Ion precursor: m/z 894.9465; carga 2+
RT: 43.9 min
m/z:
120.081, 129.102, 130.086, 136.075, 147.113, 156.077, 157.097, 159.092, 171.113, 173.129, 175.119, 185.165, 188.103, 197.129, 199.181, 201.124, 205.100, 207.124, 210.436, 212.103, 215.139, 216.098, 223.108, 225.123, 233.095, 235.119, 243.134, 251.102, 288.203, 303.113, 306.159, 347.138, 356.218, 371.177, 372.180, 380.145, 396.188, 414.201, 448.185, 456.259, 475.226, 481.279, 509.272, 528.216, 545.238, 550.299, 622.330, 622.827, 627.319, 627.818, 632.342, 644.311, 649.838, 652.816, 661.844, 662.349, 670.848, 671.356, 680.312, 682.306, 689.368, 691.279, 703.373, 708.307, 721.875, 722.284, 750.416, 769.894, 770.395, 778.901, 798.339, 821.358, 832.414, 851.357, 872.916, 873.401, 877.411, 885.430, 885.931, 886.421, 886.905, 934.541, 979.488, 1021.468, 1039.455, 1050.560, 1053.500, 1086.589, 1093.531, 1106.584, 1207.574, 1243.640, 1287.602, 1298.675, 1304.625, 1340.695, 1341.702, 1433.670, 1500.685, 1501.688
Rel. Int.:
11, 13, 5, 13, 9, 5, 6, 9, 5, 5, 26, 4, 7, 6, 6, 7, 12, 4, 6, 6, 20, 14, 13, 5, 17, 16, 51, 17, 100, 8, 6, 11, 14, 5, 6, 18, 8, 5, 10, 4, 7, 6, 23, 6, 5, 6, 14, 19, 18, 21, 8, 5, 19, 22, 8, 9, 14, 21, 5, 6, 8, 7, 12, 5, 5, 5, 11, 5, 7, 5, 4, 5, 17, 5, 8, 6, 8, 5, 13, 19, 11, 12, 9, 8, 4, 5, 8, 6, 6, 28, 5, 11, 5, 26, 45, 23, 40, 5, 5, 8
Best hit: LELEPNNFEATNELR (near certain, 99%)
Modified residues: none
Chemical formula: C77H121N21O28
Monoisotopic mass: 1787.8690 Da
Matched intensity: 34%
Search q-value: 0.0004
Peptide ends: one end was not made by the enzyme
Identified fragments: 175.119 = y1 | 288.203 = y2 | 632.342 = y5 | 703.373 = y6 | 832.414 = y7 | 979.488 = y8 | 1093.531 = y9 | 1207.574 = y10 | 1304.625 = y11 | 652.816 = y11++ | 1433.670 = y12 | 243.134 = b2 | 356.218 = b3 | 1501.688 = b13 | 1287.602 = y11-NH3 | 225.123 = b2-H2O | 215.139 = a2 | 885.931 = prec-H2O++ | 886.421 = prec-NH3++ | 372.180 = int ELE | 120.081 = imm F

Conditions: Sample species: Homo sapiens. The enzyme used for digestion was trypsin. Recorded with HCD fragmentation (instrument: Q Exactive HF).